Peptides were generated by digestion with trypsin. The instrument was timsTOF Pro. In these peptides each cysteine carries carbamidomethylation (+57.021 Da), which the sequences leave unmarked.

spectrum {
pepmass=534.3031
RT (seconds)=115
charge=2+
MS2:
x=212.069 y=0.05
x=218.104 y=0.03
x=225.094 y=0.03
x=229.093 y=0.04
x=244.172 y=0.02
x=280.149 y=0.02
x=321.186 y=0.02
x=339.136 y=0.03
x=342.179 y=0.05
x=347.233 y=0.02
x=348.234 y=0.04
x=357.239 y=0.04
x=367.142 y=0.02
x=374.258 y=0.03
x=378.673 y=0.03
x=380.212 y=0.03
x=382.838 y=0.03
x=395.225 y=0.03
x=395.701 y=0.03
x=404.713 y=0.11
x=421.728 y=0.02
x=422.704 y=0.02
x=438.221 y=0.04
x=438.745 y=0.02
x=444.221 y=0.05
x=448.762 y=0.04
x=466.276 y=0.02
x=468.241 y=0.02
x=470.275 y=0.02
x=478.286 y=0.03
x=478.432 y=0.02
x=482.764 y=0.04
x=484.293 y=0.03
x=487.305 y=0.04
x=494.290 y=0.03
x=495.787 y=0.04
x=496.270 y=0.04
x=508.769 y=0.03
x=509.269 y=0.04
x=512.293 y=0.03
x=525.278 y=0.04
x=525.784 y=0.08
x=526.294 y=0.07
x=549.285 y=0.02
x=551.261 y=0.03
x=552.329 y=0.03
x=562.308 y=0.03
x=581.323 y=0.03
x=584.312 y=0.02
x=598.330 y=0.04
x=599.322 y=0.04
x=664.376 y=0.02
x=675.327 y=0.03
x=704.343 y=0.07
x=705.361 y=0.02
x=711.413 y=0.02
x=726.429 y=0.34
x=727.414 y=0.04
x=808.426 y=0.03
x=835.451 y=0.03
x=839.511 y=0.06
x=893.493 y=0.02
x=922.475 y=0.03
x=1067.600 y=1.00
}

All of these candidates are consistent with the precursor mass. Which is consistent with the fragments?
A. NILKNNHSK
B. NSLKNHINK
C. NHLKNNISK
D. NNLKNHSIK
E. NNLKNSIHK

D, sequence NNLKNHSIK.

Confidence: firm
Peak annotations: 212.069 -> b2-17 | 229.093 -> b2 | 342.179 -> b3 | 347.233 -> y3 | 395.701 -> b7-18(2+) | 404.713 -> b7(2+) | 466.276 -> y4-18 | 470.275 -> b4 | 484.293 -> y4 | 525.784 -> precursor-17(2+) | 584.312 -> b5 | 598.330 -> y5 | 704.343 -> b6-17 | 726.429 -> y6 | 839.511 -> y7 | 1067.600 -> precursor